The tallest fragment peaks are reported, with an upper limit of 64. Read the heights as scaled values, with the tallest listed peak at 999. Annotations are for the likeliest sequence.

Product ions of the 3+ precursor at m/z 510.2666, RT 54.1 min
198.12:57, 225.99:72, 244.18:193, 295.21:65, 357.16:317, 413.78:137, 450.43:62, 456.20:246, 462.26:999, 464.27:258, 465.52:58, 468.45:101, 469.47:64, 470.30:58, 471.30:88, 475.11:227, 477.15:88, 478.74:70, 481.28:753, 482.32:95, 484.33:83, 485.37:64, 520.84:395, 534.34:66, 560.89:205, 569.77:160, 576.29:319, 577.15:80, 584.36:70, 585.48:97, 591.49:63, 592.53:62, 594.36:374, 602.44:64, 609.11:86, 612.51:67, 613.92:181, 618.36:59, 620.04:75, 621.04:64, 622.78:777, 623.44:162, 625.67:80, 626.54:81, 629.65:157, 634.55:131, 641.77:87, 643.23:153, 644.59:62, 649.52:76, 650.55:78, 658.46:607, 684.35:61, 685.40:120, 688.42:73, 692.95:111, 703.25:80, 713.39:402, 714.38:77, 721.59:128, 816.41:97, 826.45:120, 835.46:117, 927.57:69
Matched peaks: 244.18 (y2); 357.16 (y6²⁺); 413.78 (y7²⁺); 462.26 (y4); 464.27 (y8²⁺); 468.45 (b10-H2O²⁺); 477.15 (b10²⁺); 520.84 (y9²⁺); 534.34 (b11²⁺); 560.89 (b12-H2O²⁺); 569.77 (b12²⁺); 576.29 (y5); 577.15 (y5 isotope); 584.36 (b7-H2O); 585.48 (y10-H2O²⁺); 594.36 (y10²⁺); 613.92 (y11-H2O²⁺); 622.78 (y11²⁺); 634.55 (b13-H2O²⁺); 643.23 (b13²⁺); 658.46 (y12²⁺); 692.95 (y13²⁺); 703.25 (b8); 713.39 (y6); 714.38 (y6 isotope); 816.41 (b9); 826.45 (y7); 927.57 (y8)
Best candidate: GSS[Dehydrated]AGFLTLHNAFPK (confidence 0.75); else GS[Dehydrated]SAGFLTLHNAFPK (confidence 0.15)
The peaks do not settle the modification site.
Precursor neutral mass: 1527.778 Da

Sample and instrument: Organisms in this study: Mus musculus and Rattus norvegicus. Sample conditions: method: Orbitrap Elite, nanoLC-MS/MS, CID top-10, positive; genotype: wild type; treatment: affinity purification with anti-GluA1-4 antibody mix. Enzyme used for proteolysis: trypsin. Fragmentation type: CID. MS2 resolution: low (0.5 m/z tolerance).